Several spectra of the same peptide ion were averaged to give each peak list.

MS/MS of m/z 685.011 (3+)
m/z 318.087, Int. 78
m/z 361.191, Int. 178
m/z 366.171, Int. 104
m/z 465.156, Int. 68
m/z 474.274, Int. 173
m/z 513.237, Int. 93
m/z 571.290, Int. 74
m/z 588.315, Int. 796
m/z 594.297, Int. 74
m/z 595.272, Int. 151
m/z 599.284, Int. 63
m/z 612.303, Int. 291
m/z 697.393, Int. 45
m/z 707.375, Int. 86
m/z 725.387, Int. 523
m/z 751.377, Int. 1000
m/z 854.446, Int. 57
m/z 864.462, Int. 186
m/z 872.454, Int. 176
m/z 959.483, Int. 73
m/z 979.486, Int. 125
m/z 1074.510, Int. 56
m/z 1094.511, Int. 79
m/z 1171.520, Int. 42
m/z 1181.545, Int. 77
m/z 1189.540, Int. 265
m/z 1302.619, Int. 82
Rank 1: EVHFVLFSDDLYNIWR
Estimated probability: 0.99
Formula: C98H137N23O26 | Intensity explained: 99% | Bonds covered: 12 of 15
Fragment ions: 318.09 [internal SDD]; 361.19 [y(2)]; 366.17 [b(3)]; 465.16 [internal FSDD]; 474.27 [y(3)]; 513.24 [b(4)]; 571.29 [y(4)-17]; 588.32 [y(4)]; 594.30 [b(5)-18]; 595.27 [b(10)^2]; 612.30 [b(5)]; 697.39 [a(6)]; 707.38 [b(6)-18]; 725.39 [b(6)]; 751.38 [y(5)]; 854.45 [b(7)-18]; 864.46 [y(6)]; 872.45 [b(7)]; 959.48 [b(8)]; 979.49 [y(7)]; 1074.51 [b(9)]; 1094.51 [y(8)]; 1171.52 [b(10)-18]; 1181.55 [y(9)]; 1189.54 [b(10)]; 1302.62 [b(11)]

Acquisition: Sampled organism(s): Zea mays. Which fragmentation method? CID.